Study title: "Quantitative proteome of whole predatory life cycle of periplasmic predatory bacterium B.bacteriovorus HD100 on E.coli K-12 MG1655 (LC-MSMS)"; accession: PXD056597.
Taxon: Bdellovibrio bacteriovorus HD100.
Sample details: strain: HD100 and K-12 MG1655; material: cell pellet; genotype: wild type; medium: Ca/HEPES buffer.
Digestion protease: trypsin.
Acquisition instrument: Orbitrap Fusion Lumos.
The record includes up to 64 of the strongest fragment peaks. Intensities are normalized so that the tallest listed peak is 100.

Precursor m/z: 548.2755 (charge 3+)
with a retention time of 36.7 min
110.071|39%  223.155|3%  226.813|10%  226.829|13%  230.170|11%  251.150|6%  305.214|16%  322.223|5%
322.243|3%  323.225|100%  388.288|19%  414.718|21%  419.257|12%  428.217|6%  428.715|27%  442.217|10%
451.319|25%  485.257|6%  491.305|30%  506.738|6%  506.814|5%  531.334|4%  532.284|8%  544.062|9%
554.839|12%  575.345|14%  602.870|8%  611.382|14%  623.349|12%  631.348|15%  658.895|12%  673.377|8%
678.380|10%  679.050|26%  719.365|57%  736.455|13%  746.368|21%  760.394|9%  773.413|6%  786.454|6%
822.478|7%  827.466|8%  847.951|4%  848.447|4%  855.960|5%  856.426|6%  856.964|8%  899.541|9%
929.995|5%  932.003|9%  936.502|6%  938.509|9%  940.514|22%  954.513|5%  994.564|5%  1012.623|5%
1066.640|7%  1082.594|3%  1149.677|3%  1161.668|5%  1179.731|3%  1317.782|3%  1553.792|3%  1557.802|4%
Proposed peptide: [+304.2071]-YYDHEVQGATR
Conf.: good
Modified residues: a TMTpro tag on the N-terminus; Error: -1.5 ppm; Matched intensity: 14%; Measured neutral mass: 1641.805 Da; Residues whose order the peaks leave open: Y1-D3, Q7-R11
Explained peaks:
imm(H): 110.071
tag ion: 305.214
b4^2: 442.217
b5^2: 506.738
y5: 532.284
b3: 746.368
y7: 760.394